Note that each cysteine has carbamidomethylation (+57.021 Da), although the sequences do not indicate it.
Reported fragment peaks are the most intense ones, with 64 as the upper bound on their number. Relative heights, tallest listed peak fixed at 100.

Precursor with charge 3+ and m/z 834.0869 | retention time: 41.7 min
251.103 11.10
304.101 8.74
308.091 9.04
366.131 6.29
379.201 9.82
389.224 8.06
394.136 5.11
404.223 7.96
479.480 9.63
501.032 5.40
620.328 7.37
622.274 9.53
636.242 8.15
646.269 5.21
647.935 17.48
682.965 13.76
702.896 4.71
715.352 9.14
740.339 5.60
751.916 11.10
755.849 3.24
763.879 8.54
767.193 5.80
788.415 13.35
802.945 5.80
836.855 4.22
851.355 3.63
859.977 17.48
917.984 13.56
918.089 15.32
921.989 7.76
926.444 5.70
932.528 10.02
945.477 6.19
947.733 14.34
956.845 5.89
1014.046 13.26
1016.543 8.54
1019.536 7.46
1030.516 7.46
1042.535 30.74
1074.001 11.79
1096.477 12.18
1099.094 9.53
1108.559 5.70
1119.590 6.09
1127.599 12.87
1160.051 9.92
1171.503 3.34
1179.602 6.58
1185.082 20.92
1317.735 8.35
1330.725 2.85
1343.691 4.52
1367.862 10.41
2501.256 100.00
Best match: MDGLSYDFAAVQAQKDGVVSGLTK (90%)
Mods: none | Molecular formula: C109H174N28O37S | Precursor error: +2.9 ppm | Explained intensity: 17% | Bond coverage: 6 of 23 | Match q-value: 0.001 | Protein's organism: Chlamydomonas reinhardtii | Order taken from the database: S5-D7, F8-V11, Q12-K24
Marked peaks: 1330.725 -> y13, 859.977 -> y17^2, 1042.535 -> y20^2, 1099.094 -> y21^2, 1127.599 -> y22^2, 1185.082 -> y23^2, 304.101 -> b3

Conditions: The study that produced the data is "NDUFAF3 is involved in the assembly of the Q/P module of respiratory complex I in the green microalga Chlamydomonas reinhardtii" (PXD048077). Species of origin: Chlamydomonas reinhardtii. Conditions of this sample: material: purified mitochondria; extract: immunoprecipitation eluate. For digestion, trypsin was used. Note that the instrument was Q Exactive.